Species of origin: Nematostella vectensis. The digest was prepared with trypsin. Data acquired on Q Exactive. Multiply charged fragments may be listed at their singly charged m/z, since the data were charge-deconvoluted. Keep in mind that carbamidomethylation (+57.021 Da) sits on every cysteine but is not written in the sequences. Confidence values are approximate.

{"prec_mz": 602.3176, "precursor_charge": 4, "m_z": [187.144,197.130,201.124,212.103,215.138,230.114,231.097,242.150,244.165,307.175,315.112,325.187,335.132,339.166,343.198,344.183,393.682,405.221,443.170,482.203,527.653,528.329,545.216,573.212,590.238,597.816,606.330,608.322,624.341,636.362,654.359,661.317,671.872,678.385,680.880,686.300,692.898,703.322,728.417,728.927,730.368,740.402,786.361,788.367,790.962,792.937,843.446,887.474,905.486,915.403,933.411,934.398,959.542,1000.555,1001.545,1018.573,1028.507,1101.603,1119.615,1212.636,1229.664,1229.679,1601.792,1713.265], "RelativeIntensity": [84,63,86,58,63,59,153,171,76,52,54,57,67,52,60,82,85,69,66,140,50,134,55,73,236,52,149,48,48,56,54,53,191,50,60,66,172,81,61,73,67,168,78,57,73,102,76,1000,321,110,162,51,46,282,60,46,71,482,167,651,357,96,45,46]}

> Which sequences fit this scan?
QGPCFLTELIQTIFTEQRPK (very strong)

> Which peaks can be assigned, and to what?
mz,ion
187.144,internal-LT-28
197.130,internal-LT-18
212.103,internal-QT-18
215.138,internal-LT
230.114,internal-QT
231.097,internal-TE
242.150,internal-IQ
244.165,y(2)
315.112,internal-GPC
325.187,internal-IQT-18
343.198,internal-IQT
344.183,internal-LTE
443.170,b(4)
528.329,y(4)
573.212,b(5)-17
590.238,b(5)
597.816,parent-18^4+
624.341,y(10)^2+
671.872,y(11)-18^2+
680.880,y(11)^2+
686.300,b(6)-17
703.322,b(6)
728.417,y(12)-18^2+
740.402,y(6)-18
786.361,b(7)-18
792.937,y(13)-18^2+
887.474,y(7)-18
905.486,y(7)
915.403,b(8)-18
933.411,b(8)
1000.555,y(8)-18
1001.545,y(8)-17
1018.573,y(8)
1101.603,y(9)-18
1119.615,y(9)
1229.664,y(10)-18

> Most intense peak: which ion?
What appears at m/z 887.474 is y(7)-18, namely the last 7 residues (FTEQRPK), charge 1+ after loss of water.